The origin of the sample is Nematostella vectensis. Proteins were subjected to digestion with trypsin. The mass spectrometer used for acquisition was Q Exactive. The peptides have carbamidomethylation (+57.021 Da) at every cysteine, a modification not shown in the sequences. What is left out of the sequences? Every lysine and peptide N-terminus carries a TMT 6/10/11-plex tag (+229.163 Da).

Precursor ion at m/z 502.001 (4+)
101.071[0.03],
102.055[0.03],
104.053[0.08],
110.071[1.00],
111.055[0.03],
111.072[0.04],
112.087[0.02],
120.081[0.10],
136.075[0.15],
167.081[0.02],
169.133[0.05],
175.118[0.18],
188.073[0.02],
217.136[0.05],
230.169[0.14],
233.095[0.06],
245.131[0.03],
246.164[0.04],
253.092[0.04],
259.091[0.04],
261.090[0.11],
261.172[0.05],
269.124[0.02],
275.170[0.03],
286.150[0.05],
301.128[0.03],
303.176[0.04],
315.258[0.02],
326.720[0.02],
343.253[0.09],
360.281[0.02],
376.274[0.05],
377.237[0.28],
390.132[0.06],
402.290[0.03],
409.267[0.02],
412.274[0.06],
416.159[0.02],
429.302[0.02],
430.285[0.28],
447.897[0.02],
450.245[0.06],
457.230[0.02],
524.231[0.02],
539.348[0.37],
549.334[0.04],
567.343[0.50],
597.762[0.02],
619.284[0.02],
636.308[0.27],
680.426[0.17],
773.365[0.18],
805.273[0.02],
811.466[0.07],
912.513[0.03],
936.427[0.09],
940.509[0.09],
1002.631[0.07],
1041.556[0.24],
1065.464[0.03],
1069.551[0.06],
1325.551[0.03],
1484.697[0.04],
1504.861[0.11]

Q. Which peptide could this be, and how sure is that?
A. LSHIMEEYHDAFQR
Assignment confidence: confident

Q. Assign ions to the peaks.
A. 101.07 [Q immonium] | 102.06 [E immonium] | 104.05 [M immonium] | 110.07 [H immonium] | 112.09 [R-NH3 immonium] | 120.08 [F immonium] | 136.08 [Y immonium] | 175.12 [y1] | 217.14 [internal-IM-CO] | 230.17 [tag ion] | 233.10 [internal-ME-CO] | 245.13 [internal-IM] | 253.09 [internal-HD] | 259.09 [internal-EE] | 261.09 [internal-ME] | 275.17 [b3-H2O++] | 286.15 [y2-NH3] | 301.13 [internal-YH] | 303.18 [y2] | 315.26 [a1] | 343.25 [b1] | 390.13 [internal-MEE] | 402.29 [a2] | 412.27 [b2-H2O] | 430.29 [b2] | 450.25 [y3] | 457.23 [b9+++] | 524.23 [y8-H2O++] | 539.35 [a3] | 549.33 [b3-H2O] | 567.34 [b3] | 597.76 [y9++] | 619.28 [y5-NH3] | 636.31 [y5] | 680.43 [b4] | 773.37 [y6] | 811.47 [b5] | 912.51 [a6] | 936.43 [y7] | 940.51 [b6] | 1041.56 [a7] | 1065.46 [y8] | 1069.55 [b7] | 1325.55 [y10] | 1484.70 [b10]

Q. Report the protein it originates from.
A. DUF4549 domain-containing protein (NEMVEDRAFT_v1g209013, A7S9W2), residues 170 to 183.

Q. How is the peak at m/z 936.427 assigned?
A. What appears at m/z 936.427 is y7, namely the last 7 residues (YHDAFQR), charge 1+.

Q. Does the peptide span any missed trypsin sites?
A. No missed cleavages.